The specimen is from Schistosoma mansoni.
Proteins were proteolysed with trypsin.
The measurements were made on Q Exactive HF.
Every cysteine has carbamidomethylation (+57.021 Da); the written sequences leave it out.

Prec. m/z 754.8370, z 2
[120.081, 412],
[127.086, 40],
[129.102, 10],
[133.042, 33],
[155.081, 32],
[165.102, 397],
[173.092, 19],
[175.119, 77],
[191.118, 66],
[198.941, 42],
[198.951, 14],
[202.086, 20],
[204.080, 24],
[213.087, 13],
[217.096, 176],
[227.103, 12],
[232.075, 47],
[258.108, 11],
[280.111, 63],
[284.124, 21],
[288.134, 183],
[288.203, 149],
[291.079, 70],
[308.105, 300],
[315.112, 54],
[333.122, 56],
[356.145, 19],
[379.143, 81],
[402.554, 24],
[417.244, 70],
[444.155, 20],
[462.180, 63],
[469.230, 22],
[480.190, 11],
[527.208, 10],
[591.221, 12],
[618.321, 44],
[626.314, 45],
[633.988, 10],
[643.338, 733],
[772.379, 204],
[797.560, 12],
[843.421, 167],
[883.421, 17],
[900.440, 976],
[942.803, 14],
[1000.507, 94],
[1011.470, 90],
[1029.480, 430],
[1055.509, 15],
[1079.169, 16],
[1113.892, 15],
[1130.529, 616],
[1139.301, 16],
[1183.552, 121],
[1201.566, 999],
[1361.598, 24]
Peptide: FCATEGAEPEEIR - firm
Modifications: only the fixed ones
Molecular formula: C63H97N17O24S
Theoretical neutral mass: 1507.6613 Da
Backbone bonds with an ion: 11 of 12
Organism: Schistosoma mansoni
Neutral mass: 1507.659 Da
Peak annotations: 175.119 [y1] | 288.203 [y2] | 417.244 [y3] | 643.338 [y5] | 772.379 [y6] | 843.421 [y7] | 900.440 [y8] | 1029.480 [y9] | 1130.529 [y10] | 1201.566 [y11] | 1361.598 [y12] | 308.105 [b2] | 379.143 [b3] | 480.190 [b4] | 626.314 [y5-NH3] | 883.421 [y8-NH3] | 1011.470 [y9-H2O] | 1183.552 [y11-H2O] | 462.180 [b4-H2O] | 591.221 [b5-H2O] | 280.111 [a2] | 155.081 [int(AT-H2O)] | 173.092 [int(AT)] | 204.080 [int(CA-CO)] | 227.103 [int(EP)] | 232.075 [int(CA)] | 258.108 [int(EGA)] | 315.112 [int(CAT-H2O)] | 333.122 [int(CAT)] | 356.145 [int(EPE)] | 469.230 [int(PEEI)] | 120.081 [immonium F] | 133.042 [immonium C(cam)]